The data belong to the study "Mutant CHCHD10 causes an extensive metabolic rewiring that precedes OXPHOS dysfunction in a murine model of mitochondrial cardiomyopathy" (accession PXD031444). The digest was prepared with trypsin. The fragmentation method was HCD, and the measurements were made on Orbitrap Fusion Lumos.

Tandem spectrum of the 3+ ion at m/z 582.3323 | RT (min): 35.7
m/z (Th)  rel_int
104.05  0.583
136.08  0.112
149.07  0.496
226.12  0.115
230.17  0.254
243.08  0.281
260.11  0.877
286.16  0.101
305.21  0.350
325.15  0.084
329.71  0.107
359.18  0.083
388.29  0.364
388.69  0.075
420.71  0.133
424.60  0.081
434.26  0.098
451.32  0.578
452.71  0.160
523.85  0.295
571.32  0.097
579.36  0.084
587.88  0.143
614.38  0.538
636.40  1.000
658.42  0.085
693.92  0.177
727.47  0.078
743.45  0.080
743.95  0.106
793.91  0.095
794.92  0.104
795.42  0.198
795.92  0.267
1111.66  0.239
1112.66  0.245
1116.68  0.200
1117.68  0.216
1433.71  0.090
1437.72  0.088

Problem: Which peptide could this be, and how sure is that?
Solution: MQVDPQK[+304.2071]YK[+304.2071]
P(correct): 90%

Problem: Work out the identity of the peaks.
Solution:
mz,ion
104.05,imm M
136.08,imm Y
226.12,internal PQ
243.08,b(2)-NH3
260.11,b(2)
305.21,tag ion
359.18,b(3)
451.32,y(1)
523.85,y(3)^2+
579.36,y(4)-NH3^2+
587.88,y(4)^2+
614.38,y(2)
636.40,y(5)^2+
658.42,internal PQK[+304.2071]
693.92,y(6)^2+
743.45,y(7)^2+
743.95,y(7)^2+ M+1

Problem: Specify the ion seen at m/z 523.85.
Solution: The annotation at m/z 523.85 is y(3)^2+, which stands for the last 3 residues (KYK), charge 2+.

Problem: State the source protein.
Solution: Solute carrier family 25 member 3 (Slc25a3, Q8VEM8), residues 88 to 96.